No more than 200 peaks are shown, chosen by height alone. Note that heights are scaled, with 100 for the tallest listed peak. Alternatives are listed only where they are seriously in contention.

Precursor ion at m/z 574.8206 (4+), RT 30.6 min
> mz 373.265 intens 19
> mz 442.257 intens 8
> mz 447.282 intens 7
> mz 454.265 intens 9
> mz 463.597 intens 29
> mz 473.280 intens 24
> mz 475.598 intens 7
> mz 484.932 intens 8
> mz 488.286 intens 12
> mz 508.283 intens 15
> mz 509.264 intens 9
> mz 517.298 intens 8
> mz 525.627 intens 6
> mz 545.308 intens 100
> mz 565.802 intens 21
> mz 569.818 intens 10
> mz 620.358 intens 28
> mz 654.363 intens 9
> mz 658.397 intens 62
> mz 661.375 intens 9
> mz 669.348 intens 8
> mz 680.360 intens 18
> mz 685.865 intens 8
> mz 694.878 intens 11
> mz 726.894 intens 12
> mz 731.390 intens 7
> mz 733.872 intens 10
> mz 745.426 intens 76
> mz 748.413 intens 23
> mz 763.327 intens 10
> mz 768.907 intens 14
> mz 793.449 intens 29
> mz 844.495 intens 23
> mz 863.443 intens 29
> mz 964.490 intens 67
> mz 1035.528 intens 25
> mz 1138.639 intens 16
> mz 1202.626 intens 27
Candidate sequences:
  HIPVIKDKGM[+15.9949]IGM[+15.9949]VSIGDVVR	good, 90%
Modified residues: oxidation on M10 and oxidation on M13
Elemental formula: C100H174N28O29S2
Calculated mass: 2295.2443 Da
Precursor mass error: +3.9 ppm
Bonds covered: 5 of 20
Observed mass: 2295.253 Da
Fragment assignments: b13 3+ at 484.932, y4 at 488.286, y5 at 545.308, y6 at 658.397, b13 2+ at 726.894, y7 at 745.426, y8 at 844.495

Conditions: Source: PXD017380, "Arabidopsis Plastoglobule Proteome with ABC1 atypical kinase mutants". The sample was prepared from Arabidopsis thaliana. Recorded for this sample: strain: Col-0; time: 2.5 weeks growth; medium: soil, 16 hour photoperiod. Proteins were subjected to digestion with trypsin. Measured on Q Exactive.